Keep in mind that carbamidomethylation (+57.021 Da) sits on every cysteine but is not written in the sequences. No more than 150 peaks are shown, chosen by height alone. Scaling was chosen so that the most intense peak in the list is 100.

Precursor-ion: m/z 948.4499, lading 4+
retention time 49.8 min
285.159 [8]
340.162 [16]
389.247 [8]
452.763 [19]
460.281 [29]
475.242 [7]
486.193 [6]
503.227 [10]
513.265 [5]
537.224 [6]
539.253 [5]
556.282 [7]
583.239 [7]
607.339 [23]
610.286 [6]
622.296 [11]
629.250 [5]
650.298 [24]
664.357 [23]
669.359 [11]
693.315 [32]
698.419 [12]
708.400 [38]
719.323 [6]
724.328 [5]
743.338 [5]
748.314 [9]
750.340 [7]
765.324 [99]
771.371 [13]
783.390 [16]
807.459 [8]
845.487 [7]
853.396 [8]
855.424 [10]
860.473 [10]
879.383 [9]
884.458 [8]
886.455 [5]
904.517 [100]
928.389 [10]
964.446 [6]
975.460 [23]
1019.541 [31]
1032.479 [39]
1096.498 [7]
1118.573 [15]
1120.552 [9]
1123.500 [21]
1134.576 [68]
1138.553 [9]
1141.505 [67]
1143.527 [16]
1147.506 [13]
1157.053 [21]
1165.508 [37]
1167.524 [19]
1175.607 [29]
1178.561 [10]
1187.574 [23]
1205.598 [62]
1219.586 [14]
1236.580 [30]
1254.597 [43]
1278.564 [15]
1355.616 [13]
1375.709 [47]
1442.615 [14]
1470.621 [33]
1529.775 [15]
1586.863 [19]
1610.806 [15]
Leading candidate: INGLDGVGEGNDLYPGGQYFDPLGLADDPVTFAELK with an aluminium ion in place of three protons (+23.958 Da); the site is not settled (confidence 0.40); else another sequence or form (confidence 0.60)
Assignments: [(904.517, "y_8"), (1134.576, "y_10"), (1205.598, "y_11"), (1375.709, "y_13"), (708.400, "y_6"), (693.315, "b_7"), (1019.541, "y_9"), (460.281, "y_4"), (1175.607, "y_22 2+"), (650.298, "internal PGGQYF"), (607.339, "y_5"), (1187.574, "y_11-H2O"), (452.763, "y_8 2+"), (340.162, "internal PGGQ"), (1278.564, "b_13"), (503.227, "internal PGGQY"), (879.383, "b_9"), (285.159, "b_3"), (807.459, "y_7"), (389.247, "y_3"), (750.340, "b_8"), (537.224, "b_5")]

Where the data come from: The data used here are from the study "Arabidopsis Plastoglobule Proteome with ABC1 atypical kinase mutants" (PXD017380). Material from Arabidopsis thaliana was analysed. Thylakoids pelleted from leaf homogenate; plastoglobules released by sonication and floated on sucrose, lyophilized; SDS-PAGE, lanes cut into 7 or 9 slices, in-gel trypsin digestion; label-free nano-LC-MS/MS on Q Exactive. The digest was prepared with trypsin. These spectra were measured on Q Exactive.